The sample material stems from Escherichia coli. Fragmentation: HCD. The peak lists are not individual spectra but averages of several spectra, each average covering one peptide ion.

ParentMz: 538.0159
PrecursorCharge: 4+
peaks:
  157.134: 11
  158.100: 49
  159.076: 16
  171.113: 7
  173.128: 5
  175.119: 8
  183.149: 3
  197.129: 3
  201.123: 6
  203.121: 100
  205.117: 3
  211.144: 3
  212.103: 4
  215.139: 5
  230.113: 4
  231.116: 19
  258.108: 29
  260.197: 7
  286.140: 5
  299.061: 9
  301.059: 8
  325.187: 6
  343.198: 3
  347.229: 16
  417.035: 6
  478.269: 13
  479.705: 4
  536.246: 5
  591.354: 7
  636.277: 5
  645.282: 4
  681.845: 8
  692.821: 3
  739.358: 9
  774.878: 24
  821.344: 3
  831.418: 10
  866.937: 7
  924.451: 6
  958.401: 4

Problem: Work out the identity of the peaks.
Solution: 260.197 y2+ +LK, 347.229 y3+ +S, 478.269 y4+ +M, 591.354 y5+ +L, 681.845 y11++, 739.358 y12++ +D, 774.878 y13++ +A, 831.418 y14++ +L, 866.937 y15++ +A, 924.451 y16++ +D, 231.116 b2+ +MV, 203.121 a2+, 171.113 internal VA, 173.128 internal SL-CO, 201.123 internal SL, 258.108 internal ADA, 286.140 internal VAD

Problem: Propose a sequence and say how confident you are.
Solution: {"MVADALADFSRDEHLMSLK": 0.99}

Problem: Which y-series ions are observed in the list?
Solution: y2, y3, y4, y5, y11, y12, y13, y14, y15 and y16.

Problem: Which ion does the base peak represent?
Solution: Assignment for m/z 203.121: a2+, i.e. the first 2 residues (MV), charge 1+, minus CO.

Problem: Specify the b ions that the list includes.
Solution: b2.